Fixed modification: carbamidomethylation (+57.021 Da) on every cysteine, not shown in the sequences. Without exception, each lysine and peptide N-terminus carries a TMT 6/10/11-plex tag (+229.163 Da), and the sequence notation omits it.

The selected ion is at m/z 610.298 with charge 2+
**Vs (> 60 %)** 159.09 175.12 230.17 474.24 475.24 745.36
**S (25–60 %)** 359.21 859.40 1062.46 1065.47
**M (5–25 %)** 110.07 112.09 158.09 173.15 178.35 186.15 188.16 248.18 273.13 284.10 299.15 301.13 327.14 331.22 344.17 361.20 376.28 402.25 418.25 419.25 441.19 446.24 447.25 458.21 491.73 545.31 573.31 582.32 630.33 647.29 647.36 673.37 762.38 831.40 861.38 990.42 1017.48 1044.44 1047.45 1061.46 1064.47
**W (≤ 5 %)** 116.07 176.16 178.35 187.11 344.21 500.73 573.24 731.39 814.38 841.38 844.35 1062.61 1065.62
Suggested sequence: EDVGDNWR, probability 0.99
Modifications: only the fixed ones
Formula: C49[13C]4H79N14[15N]O18
Theoretical neutral mass: 1218.5832 Da
Backbone bonds with an ion: 7 of 7
Protein match: Protein Hook homolog 1 (HOOK1, Q9UJC3)
Position in protein: 65-72
Species: Homo sapiens
Labelled peaks:
| m/z | ion |
|---|---|
| 475.24 | y3 |
| 745.36 | b5 |
| 474.24 | b2 |
| 175.12 | y1 |
| 230.17 | whole tag |
| 159.09 | imm W |
| 859.40 | b6 |
| 359.21 | b1 |
| 458.21 | y3-NH3 |
| 861.38 | y7 |
| 331.22 | a1 |
| 573.31 | b3 |
| 158.09 | y1-NH3 |
| 630.33 | b4 |
| 344.17 | y2-NH3 |
| 361.20 | y2 |
| 273.13 | NW-CO internal |
| 647.29 | y5 |
| 446.24 | a2 |
| 831.40 | a6 |
| 112.09 | imm R-NH3 |
| 545.31 | a3 |
| 301.13 | NW internal |
| 844.35 | y7-NH3 |
| 841.38 | b6-H2O |
| 573.24 | y4-NH3 |

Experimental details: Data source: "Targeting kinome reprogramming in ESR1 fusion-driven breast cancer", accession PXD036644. The study covers Homo sapiens and Mus musculus. Cryo-pulverized tumors lysed in 8M urea, LysC/trypsin digested, TMT11 labelled, high-pH RP fractionated (96 to 25 fractions); Fe-NTA phosphopeptide enrichment; Easy-nLC 1200 with Orbitrap Fusion Lumos, HCD. Sample conditions: material: patient-derived xenograft tumor; clinical group: ER-positive breast cancer; fraction: 05. The proteins underwent trypsin digestion. How were the ions fragmented? By HCD.